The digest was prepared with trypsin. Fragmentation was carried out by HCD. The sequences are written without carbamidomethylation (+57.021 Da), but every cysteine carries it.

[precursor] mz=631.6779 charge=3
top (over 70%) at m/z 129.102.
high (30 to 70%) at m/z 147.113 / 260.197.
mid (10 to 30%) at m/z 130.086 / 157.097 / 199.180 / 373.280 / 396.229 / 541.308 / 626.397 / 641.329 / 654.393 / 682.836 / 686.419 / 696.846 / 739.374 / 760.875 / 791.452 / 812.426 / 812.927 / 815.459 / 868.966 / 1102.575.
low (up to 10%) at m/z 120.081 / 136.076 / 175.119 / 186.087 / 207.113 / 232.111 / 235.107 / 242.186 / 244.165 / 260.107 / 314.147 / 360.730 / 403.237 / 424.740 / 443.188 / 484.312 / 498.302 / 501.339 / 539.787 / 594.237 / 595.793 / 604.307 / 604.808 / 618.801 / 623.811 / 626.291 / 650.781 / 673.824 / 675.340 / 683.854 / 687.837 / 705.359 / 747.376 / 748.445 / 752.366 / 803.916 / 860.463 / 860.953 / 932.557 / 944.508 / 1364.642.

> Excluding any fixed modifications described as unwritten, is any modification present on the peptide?
Yes - carbamylation on the N-terminus.

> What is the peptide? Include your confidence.
[Carbamyl]-IIDRIHGTEEGQQILK, probability 0.99

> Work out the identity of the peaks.
129.102 a1+
147.113 y1+
260.197 y2+
696.846 b12++
868.966 y15++
760.875 b13++
654.393 b5+
130.086 y1-NH3+
541.308 b4+
157.097 b1+
791.452 b6+
812.927 y14++ 13C
1102.575 y10+
686.419 y6+
396.229 b6++
812.426 y14++
626.397 a5+
815.459 y7+
373.280 y3+
424.740 b7++
752.366 b13-NH3++
944.508 y8+
539.787 b9++
604.808 b10++ 13C
604.307 b10++
803.916 y14-NH3++
501.339 y4+
314.147 GQQ internal
498.302 IDRI internal
484.312 y4-NH3+
443.188 EGQQ internal
186.087 GQ internal
623.811 b11-H2O++
687.837 b12-H2O++
242.186 a2+
595.793 b10-NH3++

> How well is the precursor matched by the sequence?
The mass error is +0.2 ppm, as the calculated m/z is 631.6778.